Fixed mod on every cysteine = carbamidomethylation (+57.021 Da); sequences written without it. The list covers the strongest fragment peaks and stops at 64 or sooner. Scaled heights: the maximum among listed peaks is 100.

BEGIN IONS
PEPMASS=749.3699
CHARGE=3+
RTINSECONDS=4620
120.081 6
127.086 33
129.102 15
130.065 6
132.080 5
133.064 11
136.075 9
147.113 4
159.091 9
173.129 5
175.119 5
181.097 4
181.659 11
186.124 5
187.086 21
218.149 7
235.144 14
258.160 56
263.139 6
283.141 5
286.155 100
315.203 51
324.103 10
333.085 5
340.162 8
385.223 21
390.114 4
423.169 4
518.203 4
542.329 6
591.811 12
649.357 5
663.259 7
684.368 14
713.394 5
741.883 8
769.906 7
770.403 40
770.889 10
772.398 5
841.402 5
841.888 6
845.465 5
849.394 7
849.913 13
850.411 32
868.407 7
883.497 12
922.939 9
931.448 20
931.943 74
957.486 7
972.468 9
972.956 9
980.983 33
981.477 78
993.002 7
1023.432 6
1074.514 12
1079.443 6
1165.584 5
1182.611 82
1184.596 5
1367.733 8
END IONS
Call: VWVYCGNGKPSDLGGNNLPAK (0.99)
PTMs: only the fixed ones
Formula: C99H152N28O30S
Theoretical neutral mass: 2245.0950 Da
Share of listed intensity explained: 54%
Bonds covered: 12 of 20
From protein: Diacylglycerol acyltransferase/mycolyltransferase Ag85A (fbpA, P9WQP3)
Protein positions: 250-270
Protein's organism: Mycobacterium tuberculosis
Residues the ladder does not order: V1-W2, G6-N7, G8-K9, P10-D12, L13-G14, G15-N16, N17-L18
Explained peaks: y1 147.11, y2 218.15, y3 315.20, y5 542.33, y7 713.39, y9 883.50, y12 1182.61, y12 2+ 591.81, y14 1367.73, y14 2+ 684.37, y16 2+ 769.91, y17 2+ 849.91, y18 2+ 931.45, y19 2+ 980.98, b2 286.16, b3 385.22, y1-H2O 129.10, y12-NH3 1165.58, y17-NH3 2+ 841.40, y18-NH3 2+ 922.94, y19-NH3 2+ 972.47, a2 258.16, int GK 186.12, int VY-CO 235.14, int VY 263.14, int YC 324.10, int VYC 423.17, imm(Y) 136.08, imm(W) 159.09

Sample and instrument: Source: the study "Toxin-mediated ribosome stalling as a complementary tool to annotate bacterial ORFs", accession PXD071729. This one is from Mycobacterium tuberculosis H37Rv. Protease: trypsin. Data were collected on Orbitrap Eclipse.